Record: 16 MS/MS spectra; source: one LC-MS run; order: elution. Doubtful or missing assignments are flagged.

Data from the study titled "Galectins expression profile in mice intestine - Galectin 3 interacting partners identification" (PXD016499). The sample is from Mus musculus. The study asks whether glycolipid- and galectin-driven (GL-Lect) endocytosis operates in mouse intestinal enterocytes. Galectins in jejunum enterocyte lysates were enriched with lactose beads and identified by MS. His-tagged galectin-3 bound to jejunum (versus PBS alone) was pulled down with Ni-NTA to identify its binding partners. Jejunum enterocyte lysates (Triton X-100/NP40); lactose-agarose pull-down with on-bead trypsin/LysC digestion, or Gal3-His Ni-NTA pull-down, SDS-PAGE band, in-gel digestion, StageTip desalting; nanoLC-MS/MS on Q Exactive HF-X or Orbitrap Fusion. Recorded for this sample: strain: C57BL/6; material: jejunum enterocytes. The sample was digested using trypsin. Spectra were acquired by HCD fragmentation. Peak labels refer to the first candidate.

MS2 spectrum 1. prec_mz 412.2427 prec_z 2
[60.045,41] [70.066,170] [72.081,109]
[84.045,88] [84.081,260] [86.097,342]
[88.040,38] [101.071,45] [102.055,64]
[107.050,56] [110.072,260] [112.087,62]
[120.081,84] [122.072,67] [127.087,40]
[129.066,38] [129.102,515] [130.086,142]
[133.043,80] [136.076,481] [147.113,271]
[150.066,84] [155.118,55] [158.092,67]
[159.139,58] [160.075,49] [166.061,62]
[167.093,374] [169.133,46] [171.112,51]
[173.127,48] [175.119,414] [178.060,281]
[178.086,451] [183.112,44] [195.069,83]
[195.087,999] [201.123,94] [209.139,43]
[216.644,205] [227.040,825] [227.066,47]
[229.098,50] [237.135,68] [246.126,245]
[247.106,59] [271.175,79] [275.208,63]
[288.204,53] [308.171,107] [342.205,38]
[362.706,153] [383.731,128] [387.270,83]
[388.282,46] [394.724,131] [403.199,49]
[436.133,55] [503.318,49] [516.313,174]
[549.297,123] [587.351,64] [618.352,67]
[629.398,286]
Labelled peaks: [(195.087, "b2"), (175.119, "y1"), (167.093, "a2"), (86.097, "imm L/I"), (629.398, "y5"), (110.072, "imm H"), (516.313, "y4"), (383.731, "y6++"), (72.081, "imm V"), (308.171, "b3"), (84.045, "imm E-H2O"), (387.270, "y3"), (271.175, "y2-NH3"), (158.092, "y1-NH3"), (102.055, "imm E"), (112.087, "imm R-NH3"), (288.204, "y2")]
Proposed peptide: GHLEVLR
Probability: 99%
Alternative assignments: -

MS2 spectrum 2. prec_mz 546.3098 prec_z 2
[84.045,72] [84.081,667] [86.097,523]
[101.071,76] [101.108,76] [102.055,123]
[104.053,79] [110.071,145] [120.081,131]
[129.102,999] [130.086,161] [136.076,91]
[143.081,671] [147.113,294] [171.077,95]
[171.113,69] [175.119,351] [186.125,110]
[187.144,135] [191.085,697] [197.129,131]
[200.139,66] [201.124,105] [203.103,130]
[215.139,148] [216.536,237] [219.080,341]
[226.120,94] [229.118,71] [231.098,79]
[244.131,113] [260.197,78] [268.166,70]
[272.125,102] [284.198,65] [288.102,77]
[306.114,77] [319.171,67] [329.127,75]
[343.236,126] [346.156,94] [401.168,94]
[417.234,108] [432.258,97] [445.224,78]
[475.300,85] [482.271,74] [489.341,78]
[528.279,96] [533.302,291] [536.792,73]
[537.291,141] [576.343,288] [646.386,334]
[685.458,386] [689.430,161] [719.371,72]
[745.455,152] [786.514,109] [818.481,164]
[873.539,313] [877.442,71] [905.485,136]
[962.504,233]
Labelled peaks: [(129.102, "y1-H2O"), (191.085, "a2"), (84.081, "imm K-NH3"), (86.097, "imm L/I"), (685.458, "y6"), (219.080, "b2"), (873.539, "y8"), (147.113, "y1"), (130.086, "y1-NH3"), (343.236, "y6++"), (786.514, "y7"), (104.053, "imm M"), (489.341, "y4"), (306.114, "b3"), (288.102, "b3-H2O"), (101.108, "imm K")]
Proposed peptide: SMSTPVTLKK
Probability: 99%
Alternative assignments: -

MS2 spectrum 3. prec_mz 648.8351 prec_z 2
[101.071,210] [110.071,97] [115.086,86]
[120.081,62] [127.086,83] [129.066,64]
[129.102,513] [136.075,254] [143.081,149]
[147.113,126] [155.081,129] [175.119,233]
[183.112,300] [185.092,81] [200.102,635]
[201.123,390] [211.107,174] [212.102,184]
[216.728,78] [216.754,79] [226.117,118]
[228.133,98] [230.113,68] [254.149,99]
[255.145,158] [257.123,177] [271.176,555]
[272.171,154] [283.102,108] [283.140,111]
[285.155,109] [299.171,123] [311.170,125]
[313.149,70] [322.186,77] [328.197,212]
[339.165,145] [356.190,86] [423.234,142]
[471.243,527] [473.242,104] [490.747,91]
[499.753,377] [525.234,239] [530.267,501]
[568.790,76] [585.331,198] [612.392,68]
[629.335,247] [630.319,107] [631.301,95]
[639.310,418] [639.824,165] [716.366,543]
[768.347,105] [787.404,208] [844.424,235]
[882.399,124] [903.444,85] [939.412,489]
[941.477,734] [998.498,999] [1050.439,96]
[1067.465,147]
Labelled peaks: [(998.498, "y11"), (941.477, "y10"), (200.102, "b3"), (271.176, "a4"), (716.366, "y7"), (471.243, "y10++"), (530.267, "y5"), (499.753, "y11++"), (629.335, "y6"), (844.424, "y9"), (175.119, "y1"), (328.197, "a5"), (101.071, "int. AG-CO"), (787.404, "y8"), (212.102, "int. NP"), (639.824, "p-H2O++"), (255.145, "y2-NH3"), (272.171, "y2"), (143.081, "b2"), (155.081, "int. GP"), (311.170, "int. GVGP"), (299.171, "b4"), (226.117, "int. PGA"), (283.140, "int. GPGA"), (285.155, "int. AGVG"), (473.242, "y4"), (254.149, "int. VGP"), (228.133, "int. AGV"), (490.747, "y11-H2O++"), (356.190, "b5"), (115.086, "a2"), (127.086, "int. GP-CO"), (568.790, "y13-H2O++"), (313.149, "int. PGAS"), (129.066, "int. AG")]
Proposed peptide: AAGVGPGASVGSNPR
Probability: 99%
Alternative assignments: -
Looks chimeric with: EVQGNESETFR (2+, m/z 648.30): y2 322.186, y3 423.234, y5 639.310, y6 768.347, y8 939.412

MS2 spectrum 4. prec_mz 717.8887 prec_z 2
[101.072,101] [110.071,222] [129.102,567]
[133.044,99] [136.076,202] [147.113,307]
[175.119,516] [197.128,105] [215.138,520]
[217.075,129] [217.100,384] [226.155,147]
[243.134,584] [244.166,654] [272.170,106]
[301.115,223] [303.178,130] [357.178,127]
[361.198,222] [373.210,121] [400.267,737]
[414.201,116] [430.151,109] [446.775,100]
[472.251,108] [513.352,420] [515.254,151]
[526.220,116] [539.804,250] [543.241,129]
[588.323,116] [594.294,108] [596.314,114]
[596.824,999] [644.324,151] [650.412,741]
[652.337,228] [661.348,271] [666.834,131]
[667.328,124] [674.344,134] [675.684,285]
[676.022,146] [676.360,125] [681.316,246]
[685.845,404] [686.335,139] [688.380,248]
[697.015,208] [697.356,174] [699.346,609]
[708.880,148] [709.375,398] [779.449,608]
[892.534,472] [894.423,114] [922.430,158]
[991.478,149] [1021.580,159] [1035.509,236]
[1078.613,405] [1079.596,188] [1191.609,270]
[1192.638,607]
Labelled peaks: [(596.824, "y10++"), (650.412, "y5"), (400.267, "y3"), (244.166, "y2"), (779.449, "y6"), (1192.638, "y10"), (243.134, "b2"), (129.102, "y1-H2O"), (215.138, "a2"), (892.534, "y7"), (513.352, "y4"), (1078.613, "y9"), (709.375, "p-NH3++"), (147.113, "y1"), (661.348, "y11++"), (1191.609, "b10"), (539.804, "y9++"), (1035.509, "b9"), (652.337, "y11-H2O++"), (301.115, "int. ENG"), (110.071, "imm H"), (1021.580, "y8"), (922.430, "b8"), (708.880, "p-H2O++"), (226.155, "y2-H2O"), (543.241, "b5"), (357.178, "b3"), (526.220, "b5-NH3"), (414.201, "b4"), (588.323, "y10-NH3++"), (596.314, "b10++"), (446.775, "y7++")]
Proposed peptide: LENGELEHIRPK
Probability: 99%
Alternative assignments: -

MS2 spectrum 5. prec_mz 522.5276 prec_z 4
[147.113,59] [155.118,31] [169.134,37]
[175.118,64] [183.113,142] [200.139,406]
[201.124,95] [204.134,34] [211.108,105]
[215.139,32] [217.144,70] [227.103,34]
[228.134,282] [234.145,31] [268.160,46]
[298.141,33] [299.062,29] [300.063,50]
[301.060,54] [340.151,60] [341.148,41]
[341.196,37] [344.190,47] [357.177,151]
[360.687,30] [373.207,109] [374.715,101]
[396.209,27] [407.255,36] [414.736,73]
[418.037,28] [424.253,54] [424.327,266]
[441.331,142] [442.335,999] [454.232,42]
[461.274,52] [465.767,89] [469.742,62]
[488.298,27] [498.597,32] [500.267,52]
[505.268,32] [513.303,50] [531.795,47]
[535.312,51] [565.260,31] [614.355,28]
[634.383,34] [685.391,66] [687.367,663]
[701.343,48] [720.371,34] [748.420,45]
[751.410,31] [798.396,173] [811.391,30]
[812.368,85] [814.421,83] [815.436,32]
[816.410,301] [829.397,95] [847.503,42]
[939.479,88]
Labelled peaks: [(374.715, "b6++"), (829.397, "y7"), (465.767, "b8-H2O++"), (812.368, "y7-NH3"), (147.113, "y1"), (424.253, "b7++"), (535.312, "b4"), (701.343, "y6"), (531.795, "b9++"), (268.160, "b4++"), (748.420, "b6"), (847.503, "b7"), (341.196, "y3"), (407.255, "b3"), (634.383, "b5"), (204.134, "y2"), (811.391, "y7-H2O")]
Proposed peptide: RHLQVNVTNPVQC[Carbamidomethyl]SLHGK
Probability: 90%
Alternative assignments: -
Looks chimeric with: NLEPENLSK (2+, m/z 522.27): b2 228.134, y2 234.145, b3 357.177, b4 454.232, y4 461.274, y6 687.367, y7 816.410

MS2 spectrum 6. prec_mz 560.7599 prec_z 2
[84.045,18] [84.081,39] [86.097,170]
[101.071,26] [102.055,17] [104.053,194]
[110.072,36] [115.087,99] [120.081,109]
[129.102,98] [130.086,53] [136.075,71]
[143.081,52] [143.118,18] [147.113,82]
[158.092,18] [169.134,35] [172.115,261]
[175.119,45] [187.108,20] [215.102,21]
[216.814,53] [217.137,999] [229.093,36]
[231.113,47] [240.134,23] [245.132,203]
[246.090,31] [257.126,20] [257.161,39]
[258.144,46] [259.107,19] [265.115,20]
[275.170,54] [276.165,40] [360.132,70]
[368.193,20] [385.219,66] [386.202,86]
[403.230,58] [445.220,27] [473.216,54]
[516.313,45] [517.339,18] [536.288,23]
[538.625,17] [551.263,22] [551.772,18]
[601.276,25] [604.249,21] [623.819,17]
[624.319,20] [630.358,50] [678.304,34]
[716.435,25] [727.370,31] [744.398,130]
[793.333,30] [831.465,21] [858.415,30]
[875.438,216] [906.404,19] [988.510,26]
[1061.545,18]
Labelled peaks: [(86.097, "imm L/I"), (175.119, "y1"), (276.165, "y2"), (678.304, "y6"), (793.333, "y7"), (601.276, "b6"), (215.102, "b2"), (187.108, "a2"), (906.404, "y8"), (84.045, "imm E-H2O"), (158.092, "y1-NH3"), (102.055, "imm E")]
Proposed peptide: VDLDSAEDTR
Probability: 90%
Alternative assignments: -

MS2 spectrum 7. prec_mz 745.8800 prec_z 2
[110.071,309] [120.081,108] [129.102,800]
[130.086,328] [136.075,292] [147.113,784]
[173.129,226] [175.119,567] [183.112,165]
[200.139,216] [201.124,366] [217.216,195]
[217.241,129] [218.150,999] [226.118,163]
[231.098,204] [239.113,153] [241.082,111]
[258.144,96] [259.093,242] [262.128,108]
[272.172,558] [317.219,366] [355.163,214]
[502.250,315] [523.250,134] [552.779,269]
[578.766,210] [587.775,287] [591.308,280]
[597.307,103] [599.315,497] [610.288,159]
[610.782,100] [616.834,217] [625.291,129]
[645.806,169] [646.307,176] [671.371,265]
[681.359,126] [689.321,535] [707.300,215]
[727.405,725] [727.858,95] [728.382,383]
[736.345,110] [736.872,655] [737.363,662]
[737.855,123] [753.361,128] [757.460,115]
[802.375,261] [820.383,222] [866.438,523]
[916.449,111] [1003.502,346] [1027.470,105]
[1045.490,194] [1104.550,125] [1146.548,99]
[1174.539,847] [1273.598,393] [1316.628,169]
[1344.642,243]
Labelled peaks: [(218.150, "y2"), (1174.539, "b9"), (129.102, "y1-H2O"), (147.113, "y1"), (737.363, "p-NH3++"), (736.872, "p-H2O++"), (1273.598, "b10"), (317.219, "y3"), (201.124, "y2-NH3"), (130.086, "y1-NH3"), (136.075, "imm Y"), (587.775, "b9++"), (671.371, "y6"), (802.375, "b6-H2O"), (1344.642, "b11"), (259.093, "b2"), (820.383, "b6"), (616.834, "y10++"), (200.139, "y2-H2O"), (707.300, "b5"), (355.163, "int. PQE"), (578.766, "b9-H2O++"), (231.098, "a2"), (1045.490, "b8"), (226.118, "int. PQ"), (523.250, "b8++"), (681.359, "y11++"), (241.082, "b2-H2O"), (1146.548, "a9")]
Proposed peptide: EEYERLPQEVAK
Probability: 99%
Alternative assignments: -
Looks chimeric with: ISADTHQFSVTER (2+, m/z 745.86): y1 175.119, y5 591.308, b6 625.291, y7 866.438, y8 1003.502, y9 1104.550

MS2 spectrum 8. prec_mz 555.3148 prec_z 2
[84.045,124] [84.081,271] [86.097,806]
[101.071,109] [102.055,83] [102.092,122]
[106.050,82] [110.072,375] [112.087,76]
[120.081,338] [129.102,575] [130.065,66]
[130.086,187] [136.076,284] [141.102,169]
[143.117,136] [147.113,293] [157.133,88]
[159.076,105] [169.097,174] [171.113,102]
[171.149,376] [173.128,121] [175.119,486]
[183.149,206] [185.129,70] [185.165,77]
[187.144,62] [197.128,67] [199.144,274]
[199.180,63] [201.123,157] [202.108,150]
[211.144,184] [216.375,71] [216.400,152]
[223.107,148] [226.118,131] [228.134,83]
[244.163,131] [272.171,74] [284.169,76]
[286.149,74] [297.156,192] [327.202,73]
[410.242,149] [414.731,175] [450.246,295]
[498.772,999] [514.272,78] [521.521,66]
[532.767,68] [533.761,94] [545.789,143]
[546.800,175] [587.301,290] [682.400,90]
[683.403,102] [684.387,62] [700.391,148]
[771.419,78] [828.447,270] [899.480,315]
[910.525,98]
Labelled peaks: [(498.772, "y9++"), (86.097, "imm L/I"), (175.119, "y1"), (110.072, "imm H"), (120.081, "imm F"), (899.480, "y8"), (450.246, "y3"), (587.301, "y4"), (828.447, "y7"), (183.149, "a2"), (297.156, "int. PAGA"), (211.144, "b2"), (414.731, "y7++"), (546.800, "p-NH3++"), (169.097, "int. PA"), (141.102, "int. PA-CO"), (410.242, "b5"), (700.391, "y5"), (226.118, "int. PAG"), (84.045, "imm Q-NH3"), (101.071, "imm Q"), (157.133, "int. AI-CO"), (771.419, "y6"), (112.087, "imm R-NH3"), (286.149, "y2-NH3"), (185.129, "int. AI")]
Proposed peptide: LPAGAIHFQR
Probability: 99%
Alternative assignments: -

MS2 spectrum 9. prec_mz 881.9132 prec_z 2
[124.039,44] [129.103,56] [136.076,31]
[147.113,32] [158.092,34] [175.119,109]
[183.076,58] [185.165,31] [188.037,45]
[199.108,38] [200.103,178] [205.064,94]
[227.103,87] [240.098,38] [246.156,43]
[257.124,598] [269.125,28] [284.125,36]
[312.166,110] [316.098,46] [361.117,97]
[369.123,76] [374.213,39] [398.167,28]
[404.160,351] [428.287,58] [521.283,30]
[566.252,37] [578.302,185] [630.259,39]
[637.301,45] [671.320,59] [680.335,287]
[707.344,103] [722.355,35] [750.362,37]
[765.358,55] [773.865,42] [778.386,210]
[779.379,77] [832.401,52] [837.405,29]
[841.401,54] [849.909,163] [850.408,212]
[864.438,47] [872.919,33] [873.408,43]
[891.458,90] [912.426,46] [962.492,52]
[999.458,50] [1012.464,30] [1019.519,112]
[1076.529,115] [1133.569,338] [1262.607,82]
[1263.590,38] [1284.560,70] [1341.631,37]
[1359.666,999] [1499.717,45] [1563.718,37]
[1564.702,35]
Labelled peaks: [(1359.666, "y14"), (257.124, "b3"), (404.160, "b4"), (1133.569, "y12"), (680.335, "y14++"), (850.408, "p-CH4SO++ isotope"), (778.386, "y7"), (578.302, "y5"), (200.103, "b2"), (849.909, "p-CH4SO++"), (1019.519, "y10"), (175.119, "y1"), (707.344, "y6"), (205.064, "int. GM[Oxidation]"), (891.458, "y8"), (227.103, "int. PE"), (1262.607, "y13"), (671.320, "y14-H2O++"), (183.076, "b2-NH3"), (962.492, "y9"), (1499.717, "y16-CH4SO"), (246.156, "y2"), (873.408, "p-NH3++"), (630.259, "b6"), (374.213, "y3"), (240.098, "b3-NH3"), (199.108, "int. PE-CO"), (1563.718, "y16"), (566.252, "b6-CH4SO"), (284.125, "int. PEG"), (158.092, "y1-NH3"), (521.283, "y4"), (398.167, "int. PEGGG")]
Proposed peptide: AQGM[Oxidation]PEGGGALAEGFQAR
Probability: 99%
Alternative assignments: -

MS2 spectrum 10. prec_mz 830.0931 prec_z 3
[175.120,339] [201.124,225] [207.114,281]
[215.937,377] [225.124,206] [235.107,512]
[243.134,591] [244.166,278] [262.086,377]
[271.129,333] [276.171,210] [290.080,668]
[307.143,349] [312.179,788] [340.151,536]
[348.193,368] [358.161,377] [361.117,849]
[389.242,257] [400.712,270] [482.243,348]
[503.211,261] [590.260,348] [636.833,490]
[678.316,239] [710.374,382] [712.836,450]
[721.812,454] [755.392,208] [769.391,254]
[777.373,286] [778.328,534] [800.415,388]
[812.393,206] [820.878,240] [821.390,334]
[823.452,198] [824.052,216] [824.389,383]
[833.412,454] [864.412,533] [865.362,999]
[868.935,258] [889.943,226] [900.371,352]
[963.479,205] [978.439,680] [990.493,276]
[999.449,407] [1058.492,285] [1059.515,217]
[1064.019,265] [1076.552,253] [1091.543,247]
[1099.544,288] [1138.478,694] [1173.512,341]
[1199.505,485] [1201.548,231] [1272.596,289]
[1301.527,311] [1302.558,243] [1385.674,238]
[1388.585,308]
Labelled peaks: [(312.179, "y5++"), (243.134, "y2-H2O"), (833.412, "b15++"), (712.836, "b13++"), (800.415, "b7"), (710.374, "y6"), (262.086, "int. M[Oxidation]GG"), (482.243, "b8++"), (400.712, "b7++"), (389.242, "y3"), (769.391, "b14++"), (1076.552, "b9"), (889.943, "b16++"), (963.479, "b8"), (823.452, "y7")]
Proposed peptide: LGHNQLHYLSM[Oxidation]GGLQISSFKLE
Probability: 90%
Alternative assignments: -
Looks chimeric with: C[Carbamidomethyl]EAFGWHTIIVDGHSVEELC[Carbamidomethyl]K (3+, m/z 829.72): b2 290.080, y2 307.143, b3 361.117, y5 678.316, y7 864.412, y9 1058.492, y11 1272.596, y12 1385.674

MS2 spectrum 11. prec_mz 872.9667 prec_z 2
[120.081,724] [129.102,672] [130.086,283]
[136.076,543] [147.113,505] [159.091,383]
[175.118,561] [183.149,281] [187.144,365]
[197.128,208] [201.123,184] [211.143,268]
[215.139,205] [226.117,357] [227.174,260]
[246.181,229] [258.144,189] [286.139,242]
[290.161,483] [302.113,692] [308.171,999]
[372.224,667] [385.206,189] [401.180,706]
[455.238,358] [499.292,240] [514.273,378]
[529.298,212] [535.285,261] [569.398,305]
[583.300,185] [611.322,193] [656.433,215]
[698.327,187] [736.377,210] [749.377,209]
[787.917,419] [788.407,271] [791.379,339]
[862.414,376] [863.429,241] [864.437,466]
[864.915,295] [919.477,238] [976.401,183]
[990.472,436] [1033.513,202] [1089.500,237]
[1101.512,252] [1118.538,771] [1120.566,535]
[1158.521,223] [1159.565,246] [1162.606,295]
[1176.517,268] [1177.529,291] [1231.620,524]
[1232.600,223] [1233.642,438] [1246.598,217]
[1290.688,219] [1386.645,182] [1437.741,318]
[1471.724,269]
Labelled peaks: [(308.171, "b3"), (120.081, "imm F"), (129.102, "y1-H2O"), (136.076, "imm Y"), (147.113, "y1"), (290.161, "b3-H2O"), (864.437, "p-NH3++"), (787.917, "y13++"), (455.238, "b4"), (1437.741, "y12"), (569.398, "y5"), (1177.529, "b10 isotope"), (130.086, "y1-NH3"), (1176.517, "b10"), (1089.500, "b9"), (246.181, "y2"), (1158.521, "b10-H2O"), (1290.688, "y11"), (656.433, "y6"), (698.327, "b6"), (583.300, "b5"), (976.401, "b8"), (1386.645, "b12")]
Proposed peptide: GIHFQDYDISPLLVK
Probability: 99%
Alternative assignments: -

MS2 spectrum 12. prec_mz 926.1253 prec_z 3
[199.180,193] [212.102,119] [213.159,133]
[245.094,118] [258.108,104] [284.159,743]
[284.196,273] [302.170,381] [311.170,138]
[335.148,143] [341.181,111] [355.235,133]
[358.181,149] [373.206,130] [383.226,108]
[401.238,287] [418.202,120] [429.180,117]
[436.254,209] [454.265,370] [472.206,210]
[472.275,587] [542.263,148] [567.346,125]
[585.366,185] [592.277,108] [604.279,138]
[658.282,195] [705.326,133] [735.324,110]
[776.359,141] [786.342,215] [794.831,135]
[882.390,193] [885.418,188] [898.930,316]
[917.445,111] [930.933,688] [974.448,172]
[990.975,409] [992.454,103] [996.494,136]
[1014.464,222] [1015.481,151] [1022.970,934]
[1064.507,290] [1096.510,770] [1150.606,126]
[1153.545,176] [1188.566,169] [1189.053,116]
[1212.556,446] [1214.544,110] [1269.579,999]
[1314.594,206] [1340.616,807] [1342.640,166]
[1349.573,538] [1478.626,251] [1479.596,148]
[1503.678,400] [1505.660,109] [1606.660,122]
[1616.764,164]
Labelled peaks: [(1269.579, "y10"), (1022.970, "y17++"), (1340.616, "y11"), (1096.510, "y18++"), (284.159, "b3-H2O"), (930.933, "y15++"), (472.275, "b5"), (1212.556, "y9"), (990.975, "y17-CH4SO++"), (1503.678, "y12"), (302.170, "b3"), (454.265, "b5-H2O"), (898.930, "y15-CH4SO++"), (1064.507, "y18-CH4SO++"), (401.238, "b4"), (284.196, "int. IVA"), (1014.464, "y7"), (786.342, "y5"), (472.206, "y3"), (658.282, "y4"), (882.390, "y14++"), (885.418, "y6"), (585.366, "b6"), (974.448, "y16++"), (1188.566, "y20++"), (1616.764, "y13"), (358.181, "int. PM[Oxidation]L"), (542.263, "int. PSPM[Oxidation]L"), (335.148, "y2"), (213.159, "int. IV"), (705.326, "int. PSPM[Oxidation]LY"), (567.346, "b6-H2O"), (245.094, "int. PM[Oxidation]"), (429.180, "int. PSPM[Oxidation]"), (383.226, "b4-H2O"), (592.277, "int. PM[Oxidation]LYA")]
Proposed peptide: STIVAIFPSPM[Oxidation]LYAGPTEVQWHC[Carbamidomethyl]R
Probability: 99%
Alternative assignments: -

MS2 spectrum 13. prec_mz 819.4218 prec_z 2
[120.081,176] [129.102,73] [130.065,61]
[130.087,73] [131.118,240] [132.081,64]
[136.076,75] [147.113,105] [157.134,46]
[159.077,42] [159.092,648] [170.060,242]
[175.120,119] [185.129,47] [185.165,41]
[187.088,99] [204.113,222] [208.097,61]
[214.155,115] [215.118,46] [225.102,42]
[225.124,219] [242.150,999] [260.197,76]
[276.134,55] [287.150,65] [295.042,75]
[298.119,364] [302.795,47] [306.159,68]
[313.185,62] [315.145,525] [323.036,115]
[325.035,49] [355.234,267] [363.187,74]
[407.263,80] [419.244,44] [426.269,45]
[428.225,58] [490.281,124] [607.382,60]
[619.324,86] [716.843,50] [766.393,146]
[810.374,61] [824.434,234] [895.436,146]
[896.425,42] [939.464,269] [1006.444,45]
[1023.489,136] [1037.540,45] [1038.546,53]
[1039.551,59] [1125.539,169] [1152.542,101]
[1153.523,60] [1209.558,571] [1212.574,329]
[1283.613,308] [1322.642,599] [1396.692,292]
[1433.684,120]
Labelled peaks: [(242.150, "b2"), (159.092, "imm W"), (1212.574, "y10"), (1283.613, "y11"), (1396.692, "y12"), (939.464, "y8"), (355.234, "b3"), (824.434, "y7"), (225.124, "b2-NH3"), (120.081, "imm F"), (1125.539, "y9"), (214.155, "a2"), (147.113, "y1"), (407.263, "y3"), (260.197, "y2"), (129.102, "y1-H2O"), (130.087, "y1-NH3"), (313.185, "int. QLA"), (607.382, "y5"), (185.129, "int. LA"), (157.134, "int. LA-CO"), (426.269, "b4"), (159.077, "int. AS")]
Proposed peptide: LQLASWDGC[Carbamidomethyl]SLFIK
Probability: 99%
Alternative assignments: -
Looks chimeric with: WQIGEQEFEALMR (2+, m/z 818.89): y1 175.120, y2 306.159, b2 315.145, y3 419.244, y4 490.281, y5 619.324, y6 766.393, y7 895.436, y8 1023.489, y9 1152.542, y10 1209.558, y11 1322.642

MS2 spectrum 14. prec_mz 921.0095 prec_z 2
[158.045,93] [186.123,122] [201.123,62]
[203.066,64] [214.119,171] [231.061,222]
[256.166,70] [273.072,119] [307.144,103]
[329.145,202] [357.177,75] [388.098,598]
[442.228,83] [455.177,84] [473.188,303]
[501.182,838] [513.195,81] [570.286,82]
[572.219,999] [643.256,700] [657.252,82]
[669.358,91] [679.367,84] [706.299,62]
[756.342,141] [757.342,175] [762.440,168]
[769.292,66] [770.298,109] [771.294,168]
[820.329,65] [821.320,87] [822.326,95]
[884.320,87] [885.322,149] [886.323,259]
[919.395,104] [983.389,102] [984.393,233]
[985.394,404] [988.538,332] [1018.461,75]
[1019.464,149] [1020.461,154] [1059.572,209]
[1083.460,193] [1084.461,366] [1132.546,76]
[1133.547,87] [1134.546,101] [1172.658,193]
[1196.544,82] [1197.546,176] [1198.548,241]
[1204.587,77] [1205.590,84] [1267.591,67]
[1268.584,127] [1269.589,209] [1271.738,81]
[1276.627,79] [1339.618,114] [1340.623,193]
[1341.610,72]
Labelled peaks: [(988.538, "y8"), (1059.572, "y9"), (329.145, "b3"), (1172.658, "y10"), (214.119, "b2"), (762.440, "y6"), (186.123, "a2"), (669.358, "b6"), (442.228, "b4"), (570.286, "b5")]
Proposed peptide: NVDLQVLAPEPELLYK
Probability: 99%
Alternative assignments: -

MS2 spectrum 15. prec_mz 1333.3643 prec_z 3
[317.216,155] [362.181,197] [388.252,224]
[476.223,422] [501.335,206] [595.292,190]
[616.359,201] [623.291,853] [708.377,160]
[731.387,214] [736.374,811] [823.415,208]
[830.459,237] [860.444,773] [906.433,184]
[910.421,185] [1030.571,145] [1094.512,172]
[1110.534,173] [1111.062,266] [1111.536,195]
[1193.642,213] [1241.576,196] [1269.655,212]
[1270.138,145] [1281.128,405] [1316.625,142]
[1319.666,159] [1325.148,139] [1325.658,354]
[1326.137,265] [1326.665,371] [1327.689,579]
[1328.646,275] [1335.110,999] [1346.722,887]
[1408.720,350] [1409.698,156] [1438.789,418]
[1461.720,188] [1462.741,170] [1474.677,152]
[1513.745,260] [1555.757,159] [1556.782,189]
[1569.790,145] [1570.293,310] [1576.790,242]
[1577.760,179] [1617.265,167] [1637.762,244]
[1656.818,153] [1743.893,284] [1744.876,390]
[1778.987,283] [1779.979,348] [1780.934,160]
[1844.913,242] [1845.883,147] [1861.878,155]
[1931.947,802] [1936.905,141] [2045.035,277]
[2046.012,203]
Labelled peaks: [(1346.722, "y12"), (860.444, "y8"), (1327.689, "p-NH3+++"), (1438.789, "b14"), (1326.665, "b25++"), (1779.979, "b18 isotope"), (1570.293, "b29++ isotope"), (1778.987, "b18"), (1513.745, "y27-H2O++"), (1576.790, "y14"), (731.387, "y13++"), (1461.720, "y13"), (1110.534, "y19++"), (1569.790, "b29++")]
Proposed peptide: VAVLQALASTVNRDPTAAPYVFHDDPYLIPTSALESR
Probability: 60%
Alternative assignments: -

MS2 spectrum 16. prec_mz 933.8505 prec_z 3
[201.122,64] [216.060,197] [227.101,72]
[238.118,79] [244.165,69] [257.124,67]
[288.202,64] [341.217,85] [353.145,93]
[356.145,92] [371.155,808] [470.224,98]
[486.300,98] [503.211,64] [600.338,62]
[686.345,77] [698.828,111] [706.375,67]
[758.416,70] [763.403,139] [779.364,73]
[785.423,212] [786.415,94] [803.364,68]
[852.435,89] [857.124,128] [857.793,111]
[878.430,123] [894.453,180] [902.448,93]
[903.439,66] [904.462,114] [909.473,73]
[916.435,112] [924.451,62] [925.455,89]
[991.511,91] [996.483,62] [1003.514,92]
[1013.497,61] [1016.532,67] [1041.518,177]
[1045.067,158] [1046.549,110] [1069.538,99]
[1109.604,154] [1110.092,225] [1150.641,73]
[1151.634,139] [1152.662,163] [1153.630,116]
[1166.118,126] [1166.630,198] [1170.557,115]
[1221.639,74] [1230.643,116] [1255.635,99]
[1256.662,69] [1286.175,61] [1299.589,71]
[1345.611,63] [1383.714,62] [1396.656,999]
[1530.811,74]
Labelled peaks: [(785.423, "y8"), (1152.662, "b11-H2O"), (1045.067, "y20++"), (1109.604, "y21++"), (1166.118, "y22++"), (1153.630, "b11-NH3"), (1069.538, "y10"), (1255.635, "y12"), (341.217, "b3"), (1221.639, "y23-NH3++"), (1530.811, "y14")]
Proposed peptide: VIQQLEGAFALVFKSVHFPGQAVGTR
Probability: 90%
Alternative assignments: -